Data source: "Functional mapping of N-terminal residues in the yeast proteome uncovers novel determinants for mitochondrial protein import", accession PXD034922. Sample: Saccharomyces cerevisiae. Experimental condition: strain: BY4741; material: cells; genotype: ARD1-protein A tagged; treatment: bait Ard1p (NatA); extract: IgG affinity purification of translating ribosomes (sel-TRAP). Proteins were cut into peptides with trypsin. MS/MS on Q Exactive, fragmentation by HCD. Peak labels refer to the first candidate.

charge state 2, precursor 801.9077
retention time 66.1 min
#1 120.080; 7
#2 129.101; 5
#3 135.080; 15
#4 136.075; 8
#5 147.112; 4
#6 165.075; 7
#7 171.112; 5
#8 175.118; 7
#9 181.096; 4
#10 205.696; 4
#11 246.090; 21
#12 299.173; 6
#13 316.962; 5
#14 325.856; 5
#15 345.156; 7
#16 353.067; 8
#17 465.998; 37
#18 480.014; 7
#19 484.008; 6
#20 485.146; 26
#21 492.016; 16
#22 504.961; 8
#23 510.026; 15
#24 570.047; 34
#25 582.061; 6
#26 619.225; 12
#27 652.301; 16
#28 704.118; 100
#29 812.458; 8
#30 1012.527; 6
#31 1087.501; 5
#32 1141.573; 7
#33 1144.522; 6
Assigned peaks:
| m/z | ion |
|---|---|
| 120.080 | immonium F |
| 129.101 | y1-H2O |
| 136.075 | immonium Y |
| 147.112 | y1 |
| 171.112 | b2 |
| 299.173 | b3 |
| 812.458 | y6 |
| 1012.527 | y8 |
| 1141.573 | y9 |
Likeliest peptide: LGQYEEALLYFEK, probability 0.90
Modifications: none | Elemental formula: C76H111N15O23 | Theoretical neutral mass: 1601.7977 Da | Intensity explained: 13% | Bonds covered: 6 of 12 | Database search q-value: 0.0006 | Measured neutral mass: 1601.801 Da